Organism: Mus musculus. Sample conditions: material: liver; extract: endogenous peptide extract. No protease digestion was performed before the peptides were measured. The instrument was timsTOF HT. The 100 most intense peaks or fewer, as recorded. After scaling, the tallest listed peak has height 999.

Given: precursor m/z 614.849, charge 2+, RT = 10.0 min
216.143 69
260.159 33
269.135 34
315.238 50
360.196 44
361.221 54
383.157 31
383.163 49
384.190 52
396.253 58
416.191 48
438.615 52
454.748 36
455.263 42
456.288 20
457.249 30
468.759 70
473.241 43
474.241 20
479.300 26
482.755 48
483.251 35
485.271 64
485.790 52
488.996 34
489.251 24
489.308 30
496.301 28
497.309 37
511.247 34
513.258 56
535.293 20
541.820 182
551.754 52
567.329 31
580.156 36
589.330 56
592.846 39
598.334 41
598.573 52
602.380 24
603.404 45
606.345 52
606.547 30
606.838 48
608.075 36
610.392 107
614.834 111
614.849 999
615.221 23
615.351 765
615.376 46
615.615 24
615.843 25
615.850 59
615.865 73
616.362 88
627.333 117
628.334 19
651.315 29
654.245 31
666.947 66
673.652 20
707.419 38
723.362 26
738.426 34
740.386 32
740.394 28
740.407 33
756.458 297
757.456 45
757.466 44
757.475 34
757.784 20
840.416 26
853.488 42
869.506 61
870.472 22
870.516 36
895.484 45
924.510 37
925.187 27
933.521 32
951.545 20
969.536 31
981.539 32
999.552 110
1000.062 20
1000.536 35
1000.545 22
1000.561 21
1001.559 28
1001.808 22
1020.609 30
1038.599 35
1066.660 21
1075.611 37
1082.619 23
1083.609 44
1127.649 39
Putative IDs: {"TKENPGLKTIQ": "99%"}
Modified residues: none; Molecular formula: C53H93N15O18; Bond coverage: 7 of 10; Source protein: Peroxisomal sarcosine oxidase (Pipox, Q9D826); Species: Mus musculus; Measured neutral mass: 1227.683 Da
Fragment annotation:
- y2, 260.159
- y4, 489.308
- y5, 602.380
- y7, 756.458
- y9, 999.552
- y10, 1127.649
- b4, 473.241
- b7, 740.394
- b9, 969.536
- b9^2+, 485.271
- b10, 1082.619
- b10^2+, 541.820
- y8-NH3, 853.488
- y9-H2O, 981.539
- b7-NH3, 723.362
- precursor-NH3^2+, 606.345
- precursor^2+, 614.849
- internal-PGLKT, 497.309
- internal-PGLKTI, 610.392
- b4 M+1, 474.241
- precursor^2+ M+1, 615.351
- y7 M+1, 757.456
- y7 M+1, 757.466